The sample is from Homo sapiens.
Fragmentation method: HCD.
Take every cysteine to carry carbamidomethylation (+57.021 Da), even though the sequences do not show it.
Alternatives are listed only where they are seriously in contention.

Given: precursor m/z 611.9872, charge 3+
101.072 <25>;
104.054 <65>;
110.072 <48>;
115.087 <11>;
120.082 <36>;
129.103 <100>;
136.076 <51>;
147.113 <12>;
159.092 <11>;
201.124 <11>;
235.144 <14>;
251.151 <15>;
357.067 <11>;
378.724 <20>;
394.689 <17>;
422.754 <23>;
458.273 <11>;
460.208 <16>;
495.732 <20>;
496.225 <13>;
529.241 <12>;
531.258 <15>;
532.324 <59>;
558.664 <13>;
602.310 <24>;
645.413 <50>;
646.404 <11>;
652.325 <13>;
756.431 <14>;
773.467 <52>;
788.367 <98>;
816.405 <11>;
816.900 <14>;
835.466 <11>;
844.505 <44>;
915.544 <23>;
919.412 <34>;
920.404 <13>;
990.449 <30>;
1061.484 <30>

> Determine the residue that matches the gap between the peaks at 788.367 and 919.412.
Gap 131.045: methionine (M), residue mass 131.040.

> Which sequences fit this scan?
- RSWTAADMAAQITQRK (99%)

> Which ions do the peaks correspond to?
147.113 is y_1, 532.324 is y_4, 645.413 is y_5, 773.467 is y_6, 844.505 is y_7, 422.754 is y_7²⁺, 915.544 is y_8, 458.273 is y_8²⁺, 531.258 is b_4, 602.310 is b_5, 788.367 is b_7, 394.689 is b_7²⁺, 919.412 is b_8, 460.208 is b_8²⁺, 990.449 is b_9, 495.732 is b_9²⁺, 1061.484 is b_10, 129.103 is y_1-H2O, 756.431 is y_6-NH3, 378.724 is y_6-NH3²⁺, 101.072 is immonium Q, 104.054 is immonium M, 159.092 is immonium W

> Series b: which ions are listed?
b4, b5, b7, b8, b9 and b10.

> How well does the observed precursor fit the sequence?
Referenced to the computed m/z of 611.9845, the error is +4.5 ppm.